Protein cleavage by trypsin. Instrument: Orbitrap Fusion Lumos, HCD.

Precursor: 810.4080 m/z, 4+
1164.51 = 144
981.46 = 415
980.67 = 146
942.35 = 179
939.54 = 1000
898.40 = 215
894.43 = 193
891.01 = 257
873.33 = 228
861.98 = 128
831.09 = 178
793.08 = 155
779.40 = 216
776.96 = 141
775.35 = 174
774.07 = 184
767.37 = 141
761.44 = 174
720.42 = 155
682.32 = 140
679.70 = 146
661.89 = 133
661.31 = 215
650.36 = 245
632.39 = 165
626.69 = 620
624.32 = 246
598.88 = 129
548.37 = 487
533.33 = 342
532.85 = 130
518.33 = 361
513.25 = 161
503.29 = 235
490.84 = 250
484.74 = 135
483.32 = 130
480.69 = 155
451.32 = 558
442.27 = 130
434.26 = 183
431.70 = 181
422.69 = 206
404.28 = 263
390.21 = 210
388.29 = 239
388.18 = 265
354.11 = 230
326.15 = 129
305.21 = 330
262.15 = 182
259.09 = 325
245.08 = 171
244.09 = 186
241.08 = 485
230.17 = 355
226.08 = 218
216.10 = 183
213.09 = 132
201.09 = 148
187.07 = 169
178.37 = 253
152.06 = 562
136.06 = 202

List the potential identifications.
{"(tmtpro)-GDS(ph)DNSSSQVPPMLQDTDK(tmtpro)PK(tmtpro)": "99%"}

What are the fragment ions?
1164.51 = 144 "b(9)-H3PO4"
981.46 = 415 "unknown"
980.67 = 146 "y(3)"
942.35 = 179 "b(6)-H2O"
939.54 = 1000 "y(11)++"
898.40 = 215 "unknown"
894.43 = 193 "unknown"
891.01 = 257 "y(10)++"
873.33 = 228 "b(5)"
861.98 = 128 "unknown"
831.09 = 178 "unknown"
793.08 = 155 "unknown"
779.40 = 216 "unknown"
776.96 = 141 "y(8)++"
775.35 = 174 "b(5)-H3PO4"
774.07 = 184 "unknown"
767.37 = 141 "unknown"
761.44 = 174 "unknown"
720.42 = 155 "y(7)++"
682.32 = 140 "int(PPMLQD)"
679.70 = 146 "unknown"
661.89 = 133 "unknown"
661.31 = 215 "b(4)-H3PO4"
650.36 = 245 "unknown"
632.39 = 165 "unknown"
626.69 = 620 "y(11)+++"
624.32 = 246 "unknown"
598.88 = 129 "y(5)++"
548.37 = 487 "y(2)"
533.33 = 342 "unknown"
532.85 = 130 "unknown"
518.33 = 361 "unknown"
513.25 = 161 "unknown"
503.29 = 235 "unknown"
490.84 = 250 "y(3)++"
484.74 = 135 "unknown"
483.32 = 130 "unknown"
480.69 = 155 "unknown"
451.32 = 558 "y(1)"
442.27 = 130 "unknown"
434.26 = 183 "unknown"
431.70 = 181 "unknown"
422.69 = 206 "unknown"
404.28 = 263 "unknown"
390.21 = 210 "unknown"
388.29 = 239 "unknown"
388.18 = 265 "unknown"
354.11 = 230 "unknown"
326.15 = 129 "int(PPM)"
305.21 = 330 "intact tag"
262.15 = 182 "unknown"
259.09 = 325 "unknown"
245.08 = 171 "unknown"
244.09 = 186 "unknown"
241.08 = 485 "unknown"
230.17 = 355 "unknown"
226.08 = 218 "unknown"
216.10 = 183 "unknown"
213.09 = 132 "unknown"
201.09 = 148 "unknown"
187.07 = 169 "unknown"
178.37 = 253 "unknown"
152.06 = 562 "unknown"
136.06 = 202 "unknown"

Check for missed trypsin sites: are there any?
None were missed.

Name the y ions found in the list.
y1, y2, y3, y5, y7, y8, y10 and y11.

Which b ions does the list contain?
b5.